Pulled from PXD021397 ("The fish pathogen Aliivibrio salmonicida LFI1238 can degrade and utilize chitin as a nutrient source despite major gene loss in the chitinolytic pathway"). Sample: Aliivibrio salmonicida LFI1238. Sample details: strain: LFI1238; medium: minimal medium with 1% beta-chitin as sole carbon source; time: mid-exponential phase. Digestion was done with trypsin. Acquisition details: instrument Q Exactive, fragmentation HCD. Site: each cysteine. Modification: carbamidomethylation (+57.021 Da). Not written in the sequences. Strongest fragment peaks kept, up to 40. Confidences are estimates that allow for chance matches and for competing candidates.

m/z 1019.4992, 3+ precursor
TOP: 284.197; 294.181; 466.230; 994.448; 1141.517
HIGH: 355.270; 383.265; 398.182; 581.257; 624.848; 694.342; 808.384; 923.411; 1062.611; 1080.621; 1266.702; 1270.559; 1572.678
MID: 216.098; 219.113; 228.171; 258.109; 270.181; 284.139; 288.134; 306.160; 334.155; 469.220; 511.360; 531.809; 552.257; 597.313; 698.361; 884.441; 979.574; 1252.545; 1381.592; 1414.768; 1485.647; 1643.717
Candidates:
1. LGIVKPWNATWFASSQEFADNLDGDFK (0.99)
Formula: C142H202N34O42
Calculated mass: 3055.4716 Da
Precursor mass error: +1.4 ppm
Matched intensity: 94%
Bonds covered: 18 of 26
Measured neutral mass: 3055.476 Da
Assignments: y(2) (294.181), y(4) (466.230), y(5) (581.257), y(6) (694.342), y(7) (808.384), y(8) (923.411), y(9) (994.448), y(10) (1141.517), y(11) (1270.559), y(13) (1485.647), y(14) (1572.678), y(15) (1643.717), b(3) (284.197), b(4) (383.265), b(5) (511.360), b(9) (979.574), b(10) (1080.621), b(11) (1266.702), y(11)-H2O (1252.545), y(12)-NH3 (1381.592), b(10)-H2O (1062.611), b(10)-H2O++ (531.809), b(11)-H2O++ (624.848), a(4) (355.270), int. SQ (216.098), int. FA (219.113), int. VK (228.171), int. QE (258.109), int. GIV (270.181), int. PW (284.139), int. TW (288.134), int. WF-CO (306.160), int. WF (334.155), int. PWN (398.182), int. PWNA (469.220)